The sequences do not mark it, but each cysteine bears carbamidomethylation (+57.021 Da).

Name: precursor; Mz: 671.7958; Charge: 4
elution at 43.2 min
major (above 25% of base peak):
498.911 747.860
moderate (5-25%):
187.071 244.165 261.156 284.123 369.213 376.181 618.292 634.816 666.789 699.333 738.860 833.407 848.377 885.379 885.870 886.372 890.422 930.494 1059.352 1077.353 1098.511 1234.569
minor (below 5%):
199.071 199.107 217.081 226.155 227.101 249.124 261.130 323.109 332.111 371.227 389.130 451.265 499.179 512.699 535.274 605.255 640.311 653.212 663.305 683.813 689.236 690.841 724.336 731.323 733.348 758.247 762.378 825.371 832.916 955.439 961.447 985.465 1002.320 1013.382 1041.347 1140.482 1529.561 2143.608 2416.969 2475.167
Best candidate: GEGGSEDGSEDGLPEGIHLDKNDDGGK - almost certain
Modifications: none; Formula: C107H166N32O49; Calculated mass: 2683.1481 Da; Cleavages seen: 15 of 26; Protein: Zinc finger protein 217 (ZNF217, O75362); Position in protein: 437-463
Peaks accounted for: 187.07 [b2], 199.07 [internal-SE-H2O], 199.11 [internal-PE-CO], 217.08 [internal-SE], 227.10 [internal-PE], 261.16 [y3], 284.12 [internal-PEG], 376.18 [y4], 389.13 [internal-GSED], 498.91 [y14 3+], 499.18 [b6-H2O], 605.26 [y6], 634.82 [y12 2+], 689.24 [b8], 699.33 [y13 2+], 733.35 [y7], 738.86 [y14-H2O 2+], 747.86 [y14 2+], 758.25 [b9-H2O], 832.92 [y16 2+], 848.38 [y8], 890.42 [y17 2+], 961.45 [y9], 1002.32 [b11-H2O], 1059.35 [b12-H2O], 1077.35 [b12], 1098.51 [y10], 1140.48 [y22-NH3 2+]

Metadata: In terms of species, the sample is from Homo sapiens. The sample was digested using trypsin. Fragmentation method: HCD.